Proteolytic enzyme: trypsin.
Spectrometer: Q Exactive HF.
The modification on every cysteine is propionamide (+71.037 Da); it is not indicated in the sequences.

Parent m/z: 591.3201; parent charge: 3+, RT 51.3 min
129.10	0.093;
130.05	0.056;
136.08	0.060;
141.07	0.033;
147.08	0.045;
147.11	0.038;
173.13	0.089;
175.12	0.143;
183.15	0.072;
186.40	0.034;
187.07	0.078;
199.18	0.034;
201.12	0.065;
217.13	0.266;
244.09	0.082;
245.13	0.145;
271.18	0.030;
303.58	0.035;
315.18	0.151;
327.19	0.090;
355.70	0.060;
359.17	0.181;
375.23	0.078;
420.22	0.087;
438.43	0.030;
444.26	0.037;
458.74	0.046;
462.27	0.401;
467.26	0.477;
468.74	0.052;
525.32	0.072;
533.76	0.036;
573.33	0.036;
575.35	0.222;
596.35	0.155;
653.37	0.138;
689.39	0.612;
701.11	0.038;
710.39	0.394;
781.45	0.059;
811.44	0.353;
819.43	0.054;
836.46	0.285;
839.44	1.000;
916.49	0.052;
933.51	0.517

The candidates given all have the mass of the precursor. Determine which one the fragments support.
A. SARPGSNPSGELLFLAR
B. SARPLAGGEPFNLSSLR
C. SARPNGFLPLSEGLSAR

B = SARPLAGGEPFNLSSLR. The b and y ions that match come to 2 for A, 18 for B and 2 for C.

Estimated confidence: 0.99
Interpreted peaks: 175.12 is y1, 375.23 is y3, 462.27 is y4, 575.35 is y5, 689.39 is y6, 836.46 is y7, 933.51 is y8, 467.26 is y8²⁺, 315.18 is b3, 525.32 is b5, 596.35 is b6, 653.37 is b7, 327.19 is b7²⁺, 710.39 is b8, 355.70 is b8²⁺, 839.44 is b9, 420.22 is b9²⁺, 468.74 is b10²⁺, 271.18 is y2-NH3, 444.26 is y4-H2O, 819.43 is y7-NH3, 916.49 is y8-NH3, 458.74 is y8-NH3²⁺, 141.07 is b2-H2O, 533.76 is b11-NH3²⁺, 811.44 is a9, 173.13 is internal LS-CO, 187.07 is internal GE, 201.12 is internal LS, 217.13 is internal PF-CO, 244.09 is internal GGE, 245.13 is internal PF, 359.17 is internal PFN